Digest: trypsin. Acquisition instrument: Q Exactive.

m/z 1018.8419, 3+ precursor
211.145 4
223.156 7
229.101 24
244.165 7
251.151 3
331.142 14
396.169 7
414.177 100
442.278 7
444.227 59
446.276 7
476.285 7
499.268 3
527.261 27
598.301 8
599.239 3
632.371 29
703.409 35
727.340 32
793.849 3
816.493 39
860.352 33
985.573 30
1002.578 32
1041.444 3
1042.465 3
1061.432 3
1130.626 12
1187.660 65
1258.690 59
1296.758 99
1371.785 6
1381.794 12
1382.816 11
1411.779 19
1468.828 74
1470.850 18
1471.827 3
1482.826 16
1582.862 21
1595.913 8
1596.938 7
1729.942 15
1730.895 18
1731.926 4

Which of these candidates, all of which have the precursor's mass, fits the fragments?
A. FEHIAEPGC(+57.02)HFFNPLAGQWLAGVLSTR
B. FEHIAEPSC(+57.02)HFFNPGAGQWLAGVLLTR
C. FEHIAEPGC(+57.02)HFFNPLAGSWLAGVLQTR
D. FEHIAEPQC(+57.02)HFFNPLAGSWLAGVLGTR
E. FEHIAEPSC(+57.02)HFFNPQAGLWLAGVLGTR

Choose A, FEHIAEPGC(+57.02)HFFNPLAGQWLAGVLSTR.

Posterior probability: 99%
Fragment assignments: 211.15 = internal-PL, 223.16 = internal-HI-CO, 251.15 = internal-HI, 396.17 = b3-H2O, 414.18 = b3, 476.29 = y4, 499.27 = a4, 527.26 = b4, 598.30 = b5, 599.24 = internal-PGC(+57.02)HF, 632.37 = y6, 703.41 = y7, 727.34 = b6, 793.85 = b13^2, 816.49 = y8, 1002.58 = y9, 1041.44 = b9, 1130.63 = y10, 1187.66 = y11, 1258.69 = y12, 1371.79 = y13, 1468.83 = y14, 1582.86 = y15, 1729.94 = y16